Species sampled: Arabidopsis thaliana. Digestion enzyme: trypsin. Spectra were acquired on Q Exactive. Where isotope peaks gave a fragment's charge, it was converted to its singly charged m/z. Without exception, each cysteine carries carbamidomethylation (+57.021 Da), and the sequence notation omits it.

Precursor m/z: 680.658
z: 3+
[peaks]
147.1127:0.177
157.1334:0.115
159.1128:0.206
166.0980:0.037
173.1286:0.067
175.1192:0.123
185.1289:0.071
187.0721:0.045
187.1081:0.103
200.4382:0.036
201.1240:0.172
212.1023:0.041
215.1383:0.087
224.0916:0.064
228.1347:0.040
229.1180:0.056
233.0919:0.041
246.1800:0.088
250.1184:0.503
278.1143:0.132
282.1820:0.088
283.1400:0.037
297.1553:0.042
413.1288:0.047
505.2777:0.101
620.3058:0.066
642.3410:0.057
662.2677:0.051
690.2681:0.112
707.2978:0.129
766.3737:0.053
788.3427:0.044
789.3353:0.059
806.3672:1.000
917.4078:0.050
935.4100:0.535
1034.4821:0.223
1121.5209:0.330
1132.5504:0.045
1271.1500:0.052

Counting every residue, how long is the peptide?
19 residues.

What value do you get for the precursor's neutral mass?
Neutral mass: 2038.952 Da; formula: (m/z − 1.00728) × 3.

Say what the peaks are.
147.11 (y1), 159.11 (internal SV-CO), 173.13 (y3 2+), 187.07 (internal EG), 187.11 (internal SV), 201.12 (internal LS), 229.12 (internal VE), 246.18 (y2), 250.12 (a2), 278.11 (b2), 505.28 (y4), 620.31 (y5), 690.27 (b7-NH3), 707.30 (b7), 789.34 (b8-NH3), 806.37 (b8), 917.41 (y8-H2O), 935.41 (y8), 1034.48 (y9), 1121.52 (y10)

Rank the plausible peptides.
* NYGGSVEVLSVEGEDCVVK	99%

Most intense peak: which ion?
That peak, m/z 806.3672, is b8: the first 8 residues (NYGGSVEV), charge 1+.

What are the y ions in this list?
y1, y2, y3, y4, y5, y8, y9 and y10.

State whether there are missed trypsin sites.
No site was missed.

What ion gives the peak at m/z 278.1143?
The peak at m/z 278.1143 comes from b2, that is, the first 2 residues (NY), charge 1+.